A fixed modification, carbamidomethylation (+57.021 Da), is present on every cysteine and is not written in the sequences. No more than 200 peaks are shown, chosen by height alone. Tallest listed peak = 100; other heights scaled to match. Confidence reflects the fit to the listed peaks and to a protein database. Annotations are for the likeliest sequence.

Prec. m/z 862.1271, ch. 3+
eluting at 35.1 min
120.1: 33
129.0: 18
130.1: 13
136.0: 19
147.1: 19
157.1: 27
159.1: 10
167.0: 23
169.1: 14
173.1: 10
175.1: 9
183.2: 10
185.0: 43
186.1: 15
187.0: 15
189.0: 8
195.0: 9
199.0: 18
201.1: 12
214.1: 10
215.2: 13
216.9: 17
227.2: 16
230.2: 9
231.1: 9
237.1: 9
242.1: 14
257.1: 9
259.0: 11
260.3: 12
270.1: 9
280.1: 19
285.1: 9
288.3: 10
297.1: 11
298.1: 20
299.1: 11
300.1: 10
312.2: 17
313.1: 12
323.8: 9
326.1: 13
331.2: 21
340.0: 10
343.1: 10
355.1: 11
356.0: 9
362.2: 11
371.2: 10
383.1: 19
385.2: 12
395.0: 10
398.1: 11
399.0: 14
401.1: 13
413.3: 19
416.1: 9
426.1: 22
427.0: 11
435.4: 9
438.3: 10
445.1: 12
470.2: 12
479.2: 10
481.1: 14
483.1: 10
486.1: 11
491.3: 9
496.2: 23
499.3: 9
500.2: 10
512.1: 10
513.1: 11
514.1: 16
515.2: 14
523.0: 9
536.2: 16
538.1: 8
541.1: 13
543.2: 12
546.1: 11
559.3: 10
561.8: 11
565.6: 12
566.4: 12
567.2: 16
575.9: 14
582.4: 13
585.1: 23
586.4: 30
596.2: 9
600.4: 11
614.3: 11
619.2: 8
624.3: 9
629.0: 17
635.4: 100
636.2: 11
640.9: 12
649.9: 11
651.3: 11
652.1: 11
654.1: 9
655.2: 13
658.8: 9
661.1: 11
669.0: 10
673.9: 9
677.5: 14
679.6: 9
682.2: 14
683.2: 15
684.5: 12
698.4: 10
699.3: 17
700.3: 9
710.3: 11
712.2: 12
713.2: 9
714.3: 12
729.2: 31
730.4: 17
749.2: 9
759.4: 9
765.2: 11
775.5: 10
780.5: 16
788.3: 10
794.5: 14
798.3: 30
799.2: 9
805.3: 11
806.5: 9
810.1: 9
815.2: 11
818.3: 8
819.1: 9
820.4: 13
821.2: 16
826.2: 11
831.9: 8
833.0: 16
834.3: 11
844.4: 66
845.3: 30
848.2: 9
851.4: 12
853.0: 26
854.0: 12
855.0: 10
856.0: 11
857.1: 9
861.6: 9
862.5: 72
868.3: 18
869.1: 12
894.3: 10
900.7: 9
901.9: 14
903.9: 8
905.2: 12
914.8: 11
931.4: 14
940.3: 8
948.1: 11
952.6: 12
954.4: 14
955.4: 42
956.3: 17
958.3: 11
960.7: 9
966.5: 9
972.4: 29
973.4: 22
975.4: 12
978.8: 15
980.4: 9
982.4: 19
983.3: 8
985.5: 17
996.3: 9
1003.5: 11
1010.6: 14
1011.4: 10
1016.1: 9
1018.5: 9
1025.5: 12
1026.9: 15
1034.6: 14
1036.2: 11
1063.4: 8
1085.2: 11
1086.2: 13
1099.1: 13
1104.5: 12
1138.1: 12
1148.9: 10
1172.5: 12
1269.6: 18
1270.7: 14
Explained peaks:
147.1  y1 +K
331.2  y3 +AL
559.3  y5 +DL
729.2  y7 +GL
844.4  y8 +N(deam)
972.4  y9 +Q
1172.5  y11 +SL
1269.6  y12 +P
635.4  y12(2+)
185.0  b2 +AL
401.1  b4 +ES
699.3  b7 +LAN
798.3  b8 +V
955.4  y9-NH3
383.1  b4-H2O
496.2  b5-H2O
700.3  b7 isotope
730.4  y7 isotope
799.2  b8 isotope
845.3  y8 isotope
956.3  y9-NH3 isotope
973.4  y9 isotope
1270.7  y12 isotope
First choice: ALESLANVSLTSEPSLQN(deam)GLDLALK 75% or anything else 25%

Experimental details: Species in the dataset: Drosophila melanogaster and Homo sapiens. Sample conditions: strain: S2. Digestion enzyme: trypsin. Spectra from Orbitrap Fusion. The fragment scans are low resolution (about ±0.5 m/z).